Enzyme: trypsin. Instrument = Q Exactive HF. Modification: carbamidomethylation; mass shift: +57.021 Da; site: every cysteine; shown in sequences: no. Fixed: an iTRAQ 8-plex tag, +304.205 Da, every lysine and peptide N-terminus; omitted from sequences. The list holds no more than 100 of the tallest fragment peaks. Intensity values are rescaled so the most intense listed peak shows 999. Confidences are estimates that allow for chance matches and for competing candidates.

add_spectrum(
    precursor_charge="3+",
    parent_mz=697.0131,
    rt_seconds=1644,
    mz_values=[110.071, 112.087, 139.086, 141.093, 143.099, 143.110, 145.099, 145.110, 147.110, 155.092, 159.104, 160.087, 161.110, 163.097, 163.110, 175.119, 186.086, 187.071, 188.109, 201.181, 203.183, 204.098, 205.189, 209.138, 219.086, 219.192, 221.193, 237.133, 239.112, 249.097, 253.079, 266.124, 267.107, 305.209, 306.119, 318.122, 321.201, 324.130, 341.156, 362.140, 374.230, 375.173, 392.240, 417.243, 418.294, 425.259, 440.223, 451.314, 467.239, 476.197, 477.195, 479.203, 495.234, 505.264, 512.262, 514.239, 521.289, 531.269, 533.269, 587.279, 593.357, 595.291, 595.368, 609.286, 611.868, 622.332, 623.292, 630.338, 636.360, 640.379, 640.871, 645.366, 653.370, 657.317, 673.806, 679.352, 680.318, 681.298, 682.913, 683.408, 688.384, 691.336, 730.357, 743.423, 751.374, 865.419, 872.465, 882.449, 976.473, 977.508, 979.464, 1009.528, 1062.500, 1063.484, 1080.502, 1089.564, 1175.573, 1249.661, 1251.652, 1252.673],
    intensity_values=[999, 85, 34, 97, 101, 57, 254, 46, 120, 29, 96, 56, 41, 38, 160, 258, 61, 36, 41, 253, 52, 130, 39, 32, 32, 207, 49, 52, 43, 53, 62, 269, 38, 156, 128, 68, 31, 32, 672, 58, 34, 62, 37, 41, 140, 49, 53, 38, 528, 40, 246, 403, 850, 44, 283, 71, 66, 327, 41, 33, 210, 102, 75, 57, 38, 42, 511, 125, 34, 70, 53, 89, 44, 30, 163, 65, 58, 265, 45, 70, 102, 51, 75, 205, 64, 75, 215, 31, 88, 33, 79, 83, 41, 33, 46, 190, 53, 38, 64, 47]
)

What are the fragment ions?
175.119 -> y1; 531.269 -> y4; 630.338 -> y5; 743.423 -> y6; 872.465 -> y7; 1009.528 -> y8; 505.264 -> y8^2; 392.240 -> b1; 521.289 -> b2; 622.332 -> b3; 751.374 -> b4; 865.419 -> b5; 979.464 -> b6; 1080.502 -> b7; 609.286 -> b8^2; 673.806 -> b9^2; 730.357 -> b10^2; 318.122 -> y2-NH3; 514.239 -> y4-NH3; 1062.500 -> b7-H2O; 1063.484 -> b7-NH3; 691.336 -> prec-NH3^3; 110.071 -> immonium H; 112.087 -> immonium R-NH3

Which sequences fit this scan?
SETENNTHELVPVCR (99%)